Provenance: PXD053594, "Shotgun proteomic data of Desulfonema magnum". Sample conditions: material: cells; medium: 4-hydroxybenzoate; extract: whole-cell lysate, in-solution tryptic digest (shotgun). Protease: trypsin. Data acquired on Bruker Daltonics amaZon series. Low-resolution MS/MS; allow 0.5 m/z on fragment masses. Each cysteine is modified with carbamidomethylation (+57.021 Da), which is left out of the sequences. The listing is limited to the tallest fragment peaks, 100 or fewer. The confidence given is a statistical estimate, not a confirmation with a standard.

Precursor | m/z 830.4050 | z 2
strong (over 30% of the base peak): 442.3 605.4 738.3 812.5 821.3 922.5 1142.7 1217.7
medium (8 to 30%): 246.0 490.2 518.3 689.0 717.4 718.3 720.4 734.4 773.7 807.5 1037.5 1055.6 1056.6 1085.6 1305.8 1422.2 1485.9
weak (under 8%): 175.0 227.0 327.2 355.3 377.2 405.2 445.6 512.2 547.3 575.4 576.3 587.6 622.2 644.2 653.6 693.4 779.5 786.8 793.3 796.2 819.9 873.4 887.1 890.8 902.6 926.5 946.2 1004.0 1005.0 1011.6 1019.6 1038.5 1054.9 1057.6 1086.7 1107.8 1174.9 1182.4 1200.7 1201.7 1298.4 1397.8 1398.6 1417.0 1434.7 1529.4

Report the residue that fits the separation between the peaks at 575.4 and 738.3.
The match is tyrosine (Y): gap 162.9, residue mass 163.1.

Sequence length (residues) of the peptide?
Residues: 15.

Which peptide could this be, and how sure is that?
- ILGAYGYSTEYPVAR (99%)

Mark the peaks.
| m/z | ion |
|---|---|
| 442.3 | y4 |
| 821.3 | p-H2O²⁺ |
| 922.5 | y8 |
| 605.4 | y5 |
| 1142.7 | y10 |
| 738.3 | b7 |
| 1305.8 | y11 |
| 734.4 | y6 |
| 720.4 | b7-H2O |
| 1055.6 | b10 |
| 518.3 | b5 |
| 807.5 | b8-H2O |
| 1485.9 | b14 |
| 717.4 | y6-NH3 or y13²⁺ |
| 1085.6 | y9 |
| 689.0 | y12²⁺ |
| 490.2 | a5 |
| 1037.5 | b10-H2O |
| 246.0 | y2 |
| 1200.7 | b11-H2O |
| 547.3 | a6 |
| 1038.5 | b10-H2O+i |
| 355.3 | b4 |
| 175.0 | y1 |
| 926.5 | b9 |
| 1086.7 | y9+i |
| 575.4 | b6 |
| 1201.7 | b11-H2O+i |